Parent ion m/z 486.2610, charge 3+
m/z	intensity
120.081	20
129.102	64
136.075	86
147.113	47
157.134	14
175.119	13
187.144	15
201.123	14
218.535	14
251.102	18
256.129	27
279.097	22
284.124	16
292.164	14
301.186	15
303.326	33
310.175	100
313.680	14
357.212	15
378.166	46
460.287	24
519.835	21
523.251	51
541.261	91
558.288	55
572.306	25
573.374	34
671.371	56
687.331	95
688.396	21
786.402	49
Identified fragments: 147.11 = y1+, 310.18 = y2+, 572.31 = y4+, 687.33 = y5+, 786.40 = y6+, 357.21 = b3+, 558.29 = b5+, 671.37 = b6+, 129.10 = y1-H2O+, 292.16 = y2-H2O+, 541.26 = b5-NH3+, 201.12 = IS internal, 251.10 = DY-CO internal, 279.10 = DY internal, 378.17 = VDY internal, 136.08 = immonium Y
Candidate peptides:
#1 KDISNLVDYVYK	0.99
Modifications: none
Elemental formula: C67H105N15O21
Intensity explained: 71%
Bonds covered: 7 of 11
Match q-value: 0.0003
Precursor neutral mass: 1455.761 Da
Order not fixed by the main ion series: K1-I3, S4-N5, Y9-V10

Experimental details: The sample was obtained from Nautilia sp. PV-1. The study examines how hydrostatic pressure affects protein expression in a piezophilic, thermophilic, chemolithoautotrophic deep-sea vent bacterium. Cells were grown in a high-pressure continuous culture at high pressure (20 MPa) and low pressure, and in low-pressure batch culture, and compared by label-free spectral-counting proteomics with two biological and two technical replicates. Cells lysed in Laemmli buffer with sonication and urea, SDS-PAGE gel bands trypsin-digested, peptides desalted on a precolumn and separated on a 75 µm nano column; label-free spectral counting on Q Exactive HF with nanoelectrospray. Sample conditions: strain: PV-1; material: cells; genome: NZ_CP026530. The enzyme used for digestion was trypsin. Note that the instrument was Q Exactive HF.